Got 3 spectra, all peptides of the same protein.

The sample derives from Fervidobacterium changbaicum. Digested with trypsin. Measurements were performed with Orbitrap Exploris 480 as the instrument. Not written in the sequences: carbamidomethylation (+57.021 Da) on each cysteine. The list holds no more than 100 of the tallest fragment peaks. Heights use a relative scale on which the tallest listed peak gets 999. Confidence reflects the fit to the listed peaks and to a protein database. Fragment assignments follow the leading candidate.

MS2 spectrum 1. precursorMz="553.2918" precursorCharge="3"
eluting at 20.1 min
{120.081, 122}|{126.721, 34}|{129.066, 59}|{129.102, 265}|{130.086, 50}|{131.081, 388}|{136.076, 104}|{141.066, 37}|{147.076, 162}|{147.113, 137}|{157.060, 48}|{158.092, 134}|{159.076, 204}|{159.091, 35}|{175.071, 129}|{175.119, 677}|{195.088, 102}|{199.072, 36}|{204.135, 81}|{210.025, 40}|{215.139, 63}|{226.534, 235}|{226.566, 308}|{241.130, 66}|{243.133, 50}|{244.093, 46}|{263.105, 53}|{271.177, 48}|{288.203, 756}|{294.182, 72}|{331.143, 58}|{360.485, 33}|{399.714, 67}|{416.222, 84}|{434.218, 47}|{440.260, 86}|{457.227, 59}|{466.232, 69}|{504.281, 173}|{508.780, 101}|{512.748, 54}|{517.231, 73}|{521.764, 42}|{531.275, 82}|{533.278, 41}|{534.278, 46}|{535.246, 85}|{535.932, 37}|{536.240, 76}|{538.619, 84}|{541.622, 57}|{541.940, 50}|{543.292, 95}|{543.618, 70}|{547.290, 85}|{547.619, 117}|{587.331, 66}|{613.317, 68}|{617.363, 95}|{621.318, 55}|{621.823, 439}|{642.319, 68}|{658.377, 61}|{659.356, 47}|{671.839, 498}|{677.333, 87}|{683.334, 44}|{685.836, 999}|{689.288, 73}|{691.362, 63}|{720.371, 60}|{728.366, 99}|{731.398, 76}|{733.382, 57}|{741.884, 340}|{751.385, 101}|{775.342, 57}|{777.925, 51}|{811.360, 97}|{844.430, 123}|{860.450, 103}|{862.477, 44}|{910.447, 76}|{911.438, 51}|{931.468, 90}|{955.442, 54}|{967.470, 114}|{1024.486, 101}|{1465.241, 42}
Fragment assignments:
- y1 +R, 175.119
- y2 +I, 288.203
- y4 +SE, 504.281
- y5 +L, 617.363
- y6 +N, 731.398
- y7 +E, 860.450
- y8 2+ +R, 508.780
- y10 2+ +PE, 621.823
- b2 +SA, 159.076
- b4 +TR, 416.222
- b6 +PE, 642.319
- b7 2+ +R, 399.714
- b11 2+, 621.318
- b12 2+ +E, 685.836
- y1-NH3, 158.092
- y2-NH3, 271.177
- y10-NH3 2+, 613.317
- y11-NH3 2+, 691.362
- y12-NH3 2+, 741.884
- b2-H2O, 141.066
- b8-NH3, 910.447
- b9-NH3, 1024.486
- b9-NH3 2+, 512.748
- b12-NH3 2+, 677.333
- b13-H2O 2+, 733.382
- a2, 131.081
- p-H2O 3+, 547.290
- p-NH3 3+, 547.619
- internal-EI-CO, 215.139
- internal-EI, 243.133
- internal-EN, 244.093
Top candidate: SATRPERENLSEIR (0.99)

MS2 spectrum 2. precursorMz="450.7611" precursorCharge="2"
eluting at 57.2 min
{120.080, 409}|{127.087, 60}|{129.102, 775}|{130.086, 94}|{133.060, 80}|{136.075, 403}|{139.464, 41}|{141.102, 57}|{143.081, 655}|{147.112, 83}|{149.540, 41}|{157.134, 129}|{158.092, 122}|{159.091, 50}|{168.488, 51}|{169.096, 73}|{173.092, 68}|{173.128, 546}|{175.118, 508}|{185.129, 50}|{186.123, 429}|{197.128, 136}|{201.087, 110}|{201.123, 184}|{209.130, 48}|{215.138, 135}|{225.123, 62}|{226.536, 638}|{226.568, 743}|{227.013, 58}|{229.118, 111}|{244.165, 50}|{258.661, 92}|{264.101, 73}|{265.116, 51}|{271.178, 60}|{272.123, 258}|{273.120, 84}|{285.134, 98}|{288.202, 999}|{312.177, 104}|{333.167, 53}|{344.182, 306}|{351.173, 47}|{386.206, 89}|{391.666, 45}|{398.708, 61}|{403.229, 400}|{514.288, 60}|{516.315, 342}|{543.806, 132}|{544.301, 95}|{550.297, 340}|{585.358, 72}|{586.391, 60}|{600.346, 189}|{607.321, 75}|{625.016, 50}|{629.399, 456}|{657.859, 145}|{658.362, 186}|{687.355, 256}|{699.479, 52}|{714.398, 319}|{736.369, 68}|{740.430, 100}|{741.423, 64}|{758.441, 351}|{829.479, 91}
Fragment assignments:
- y1 +R, 175.118
- y2 +L, 288.202
- y3 +D, 403.229
- y4 +I, 516.315
- y4 2+, 258.661
- y5 +L, 629.399
- y6 +E, 758.441
- y7 +A, 829.479
- b2 +AA, 143.081
- b3 +E, 272.123
- y1-NH3, 158.092
- y2-NH3, 271.178
- y3-NH3, 386.206
- y6-H2O, 740.430
Top candidate: AAELIDLR (0.99)

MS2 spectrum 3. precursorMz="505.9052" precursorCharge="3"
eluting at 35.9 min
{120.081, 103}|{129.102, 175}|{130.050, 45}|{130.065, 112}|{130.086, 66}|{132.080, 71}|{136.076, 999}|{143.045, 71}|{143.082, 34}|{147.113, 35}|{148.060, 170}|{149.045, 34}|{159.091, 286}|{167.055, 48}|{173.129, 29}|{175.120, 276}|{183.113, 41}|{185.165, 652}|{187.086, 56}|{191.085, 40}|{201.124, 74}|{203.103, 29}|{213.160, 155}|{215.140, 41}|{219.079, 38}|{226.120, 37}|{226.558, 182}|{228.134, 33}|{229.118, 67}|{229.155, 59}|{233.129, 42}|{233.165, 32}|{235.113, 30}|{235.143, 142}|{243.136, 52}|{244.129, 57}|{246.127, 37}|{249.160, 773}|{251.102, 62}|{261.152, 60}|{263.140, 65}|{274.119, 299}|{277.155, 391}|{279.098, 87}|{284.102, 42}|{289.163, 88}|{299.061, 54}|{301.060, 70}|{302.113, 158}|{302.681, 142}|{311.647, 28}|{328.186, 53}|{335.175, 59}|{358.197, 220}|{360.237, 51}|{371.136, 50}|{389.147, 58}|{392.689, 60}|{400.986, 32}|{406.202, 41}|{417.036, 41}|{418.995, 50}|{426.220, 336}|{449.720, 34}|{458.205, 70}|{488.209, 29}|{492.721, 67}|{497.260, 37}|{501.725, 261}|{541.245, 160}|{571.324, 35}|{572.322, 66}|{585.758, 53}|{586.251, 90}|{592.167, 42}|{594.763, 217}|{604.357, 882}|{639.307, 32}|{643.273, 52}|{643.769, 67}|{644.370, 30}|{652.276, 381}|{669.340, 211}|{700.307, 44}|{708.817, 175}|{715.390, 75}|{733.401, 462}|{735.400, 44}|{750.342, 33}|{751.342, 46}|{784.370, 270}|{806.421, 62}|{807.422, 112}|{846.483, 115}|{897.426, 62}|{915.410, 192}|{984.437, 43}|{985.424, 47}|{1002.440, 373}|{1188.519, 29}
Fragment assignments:
- y1 +R, 175.120
- y2 +N, 289.163
- y3 +H, 426.220
- y4 +D, 541.245
- y5 +K, 669.340
- y5 2+, 335.175
- y6 +D, 784.370
- y6 2+, 392.689
- y7 +M, 915.410
- y7 2+, 458.205
- y8 +S, 1002.440
- y8 2+, 501.725
- y9 +W, 1188.519
- y9 2+, 594.763
- y10 2+ +D, 652.276
- y11 2+ +L, 708.817
- b2 +VL, 213.160
- b3 +D, 328.186
- y8-H2O, 984.437
- y8-NH3, 985.424
- y8-H2O 2+, 492.721
- y9-H2O 2+, 585.758
- y9-NH3 2+, 586.251
- y10-H2O 2+, 643.273
- y10-NH3 2+, 643.769
- y11-NH3 2+, 700.307
- a2, 185.165
- internal-DWS-H2O, 371.136
- internal-DWS, 389.147
- Imm-W, 159.091
Top candidate: VLDWSMDKDHNR (0.99)
Likely interfering peptide: YLEPFGKR/2 at m/z 505.28, with b2 277.155, y3 360.237, y5 604.357, y6 733.401, y7 846.483

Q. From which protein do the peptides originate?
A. glutamate formimidoyltransferase (ftcD, A0ABX5QQN5).

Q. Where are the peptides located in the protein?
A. VLDWSMDKDHNR (34-45), AAELIDLR (68-75), SATRPERENLSEIR (128-141).

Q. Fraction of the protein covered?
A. 34 of 303 amino acid residues (11%).